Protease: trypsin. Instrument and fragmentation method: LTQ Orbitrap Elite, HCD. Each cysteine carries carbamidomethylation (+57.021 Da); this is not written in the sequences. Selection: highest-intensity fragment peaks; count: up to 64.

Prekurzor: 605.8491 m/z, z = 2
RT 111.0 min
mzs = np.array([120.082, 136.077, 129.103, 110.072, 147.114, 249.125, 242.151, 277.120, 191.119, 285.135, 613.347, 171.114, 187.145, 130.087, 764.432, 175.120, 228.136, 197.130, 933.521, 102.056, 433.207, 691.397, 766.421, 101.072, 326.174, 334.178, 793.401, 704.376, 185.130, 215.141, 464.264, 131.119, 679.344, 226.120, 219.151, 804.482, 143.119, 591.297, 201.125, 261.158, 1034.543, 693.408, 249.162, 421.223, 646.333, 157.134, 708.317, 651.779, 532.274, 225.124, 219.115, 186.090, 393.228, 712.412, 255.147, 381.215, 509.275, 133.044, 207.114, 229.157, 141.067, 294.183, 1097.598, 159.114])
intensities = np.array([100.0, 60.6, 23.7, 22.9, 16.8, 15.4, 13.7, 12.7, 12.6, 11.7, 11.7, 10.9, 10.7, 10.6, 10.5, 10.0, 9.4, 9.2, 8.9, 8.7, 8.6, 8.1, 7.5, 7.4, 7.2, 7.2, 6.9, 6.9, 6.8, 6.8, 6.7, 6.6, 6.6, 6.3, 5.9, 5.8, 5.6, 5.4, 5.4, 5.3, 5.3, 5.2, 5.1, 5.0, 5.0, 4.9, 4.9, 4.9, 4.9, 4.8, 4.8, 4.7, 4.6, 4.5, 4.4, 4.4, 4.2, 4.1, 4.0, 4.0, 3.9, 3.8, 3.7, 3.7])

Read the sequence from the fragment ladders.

Since the precursor at m/z 605.8491 has charge 2+, its neutral mass is 1209.684 Da.

y-ion series, C-terminus onward, starting at 19.018 (water plus a proton):
y1 147.114: +128.096 = K
y2 294.183: +147.069 = F
y3 381.215: +87.032 = S
y4 509.275: +128.060 = Q
y ion 764.432: +255.157 = a gap, perhaps R + V
y ion 1097.598: +333.166 = a gap, perhaps F + W
Going from the last y ion to the whole peptide (MH+): 113.09 = L/I

Beginning at a proton (1.007), read the b ions from the N-terminus:
b2 171.114: +170.107 = a gap, perhaps A + V, or G + L/I
b3 334.178: +163.064 = Y

Given the precursor mass, the b ion at 171.114 and the y ion at 1097.598 break bonds that are 57.01 apart: G
Given the precursor mass, the b ion at 334.178 and the y ion at 764.432 break bonds that are 113.09 apart: L/I

That gives LGYL[255.157]QSFK; these steps do not settle the rest. Any L could be I.

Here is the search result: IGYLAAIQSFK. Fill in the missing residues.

255.157: AAI, 255.158 by calculation
Peptide mass: 1209.676 Da (calculated).

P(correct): 0.99
Ion assignments:
120.08  immonium F
136.08  immonium Y
129.10  y1-H2O
147.11  y1
171.11  b2
130.09  y1-NH3
764.43  y7
101.07  immonium Q
334.18  b3
143.12  a2
381.22  y3
509.28  y4
294.18  y2
1097.60  y10
Probably mixed in: FEELNIAAFR (2+), giving y1 175.12, b2 277.12, y3 393.23, y4 464.26, y6 691.40, y7 804.48, y8 933.52